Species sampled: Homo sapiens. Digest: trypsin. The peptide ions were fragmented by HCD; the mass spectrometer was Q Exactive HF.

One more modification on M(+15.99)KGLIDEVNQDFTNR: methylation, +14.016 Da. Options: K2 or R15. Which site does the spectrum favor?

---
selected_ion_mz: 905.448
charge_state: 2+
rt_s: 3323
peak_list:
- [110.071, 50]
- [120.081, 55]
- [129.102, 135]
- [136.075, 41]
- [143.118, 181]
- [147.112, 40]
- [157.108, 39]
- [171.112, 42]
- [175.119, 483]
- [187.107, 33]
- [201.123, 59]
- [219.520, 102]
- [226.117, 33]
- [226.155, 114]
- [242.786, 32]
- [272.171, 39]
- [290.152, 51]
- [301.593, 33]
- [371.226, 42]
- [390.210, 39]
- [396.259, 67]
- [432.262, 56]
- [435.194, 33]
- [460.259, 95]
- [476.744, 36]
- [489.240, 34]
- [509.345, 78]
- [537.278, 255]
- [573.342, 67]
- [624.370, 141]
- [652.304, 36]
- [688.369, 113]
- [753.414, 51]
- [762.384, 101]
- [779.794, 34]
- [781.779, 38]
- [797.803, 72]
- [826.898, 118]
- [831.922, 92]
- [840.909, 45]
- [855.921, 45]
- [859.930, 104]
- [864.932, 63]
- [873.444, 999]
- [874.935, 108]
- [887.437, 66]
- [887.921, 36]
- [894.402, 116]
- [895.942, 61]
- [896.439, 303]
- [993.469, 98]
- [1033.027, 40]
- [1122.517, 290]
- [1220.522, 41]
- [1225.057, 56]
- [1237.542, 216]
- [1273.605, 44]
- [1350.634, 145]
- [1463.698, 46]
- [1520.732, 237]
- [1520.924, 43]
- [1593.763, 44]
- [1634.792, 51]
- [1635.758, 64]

Modification site K2, peptide M(+15.99)K(+14.02)GLIDEVNQDFTNR. y1 at 175.119, y4 at 537.278 and y9 at 1122.517: consistent with K2, not with R15.

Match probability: 90%
Interpreted peaks:
- 120.08: imm(F)
- 143.12: internal GL-CO
- 157.11: y1-H2O
- 171.11: internal GL
- 175.12: y1
- 226.16: b2-CH4SO
- 290.15: b2
- 390.21: y3
- 396.26: b4-CH4SO
- 432.26: a4
- 460.26: b4
- 509.35: b5-CH4SO
- 537.28: y4
- 573.34: b5
- 624.37: b6-CH4SO
- 652.30: y5
- 688.37: b6
- 753.41: b7-CH4SO
- 831.92: y14^2
- 873.44: prec-CH4SO^2
- 894.40: y7
- 896.44: prec-H2O^2
- 993.47: y8
- 1122.52: y9
- 1220.52: y10-NH3
- 1237.54: y10
- 1273.61: b11
- 1350.63: y11
- 1463.70: y12
- 1520.73: y13
- 1635.76: b14